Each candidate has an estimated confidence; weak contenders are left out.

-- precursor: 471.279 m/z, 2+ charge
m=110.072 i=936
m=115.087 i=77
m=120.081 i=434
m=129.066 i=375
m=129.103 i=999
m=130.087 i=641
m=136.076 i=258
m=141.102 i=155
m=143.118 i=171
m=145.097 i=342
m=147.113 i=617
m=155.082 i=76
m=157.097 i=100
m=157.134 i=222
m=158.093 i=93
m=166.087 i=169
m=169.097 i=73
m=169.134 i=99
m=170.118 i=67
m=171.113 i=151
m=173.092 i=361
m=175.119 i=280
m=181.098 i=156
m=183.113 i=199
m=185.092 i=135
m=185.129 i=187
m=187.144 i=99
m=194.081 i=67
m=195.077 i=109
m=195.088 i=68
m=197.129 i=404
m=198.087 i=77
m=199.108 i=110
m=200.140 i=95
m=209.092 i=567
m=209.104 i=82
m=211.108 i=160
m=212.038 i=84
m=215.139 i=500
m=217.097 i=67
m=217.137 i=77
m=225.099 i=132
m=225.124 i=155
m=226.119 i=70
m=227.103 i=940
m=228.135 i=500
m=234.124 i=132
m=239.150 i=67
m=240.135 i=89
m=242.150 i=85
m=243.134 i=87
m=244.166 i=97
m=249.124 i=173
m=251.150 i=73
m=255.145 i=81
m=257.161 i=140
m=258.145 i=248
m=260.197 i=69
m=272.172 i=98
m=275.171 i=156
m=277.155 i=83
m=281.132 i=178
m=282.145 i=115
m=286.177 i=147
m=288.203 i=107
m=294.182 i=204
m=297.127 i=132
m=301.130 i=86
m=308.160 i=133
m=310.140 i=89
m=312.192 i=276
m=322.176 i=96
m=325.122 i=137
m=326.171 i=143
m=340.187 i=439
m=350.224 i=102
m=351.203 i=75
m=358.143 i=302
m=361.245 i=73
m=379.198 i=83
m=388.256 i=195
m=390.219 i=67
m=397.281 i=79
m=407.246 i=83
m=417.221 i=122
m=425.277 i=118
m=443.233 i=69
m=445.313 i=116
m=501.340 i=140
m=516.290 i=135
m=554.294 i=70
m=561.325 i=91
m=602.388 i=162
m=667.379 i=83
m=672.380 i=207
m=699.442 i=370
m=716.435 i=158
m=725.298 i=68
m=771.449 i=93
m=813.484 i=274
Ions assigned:
mz,ion
129.103,y1-18
130.087,y1-17
147.113,y1
129.066,b2
699.442,y6
813.484,y7
258.145,y2-17
388.256,y3
602.388,y5
275.171,y2
257.161,y2-18
501.340,y4
225.099,b3-18
350.224,y6(2+)
407.246,y7(2+)
667.379,b7
554.294,b6
Candidates, best first:
#1 GANPTLLQK - highly likely, 90%
PTMs: none
Chemical formula: C41H72N12O13
Explained intensity: 25%
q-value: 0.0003
From protein: Thioredoxin domain-containing protein 6 (Nme9, A0A1L1SUL6)
Position in protein: 99-107
Organism: Mus musculus
Measured neutral mass: 940.543 Da
Residues the ladder does not order: G1-A2

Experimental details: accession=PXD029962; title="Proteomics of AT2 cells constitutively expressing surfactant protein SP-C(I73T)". Organism(s): Mus musculus. Sample conditions: strain: C57BL/6J; material: isolated lung alveolar type 2 cells; genotype: Sftpc I73T knock-in (I73T/CreERT). Peptides were generated by digestion with trypsin. Instrument and fragmentation method: Q Exactive HF, HCD.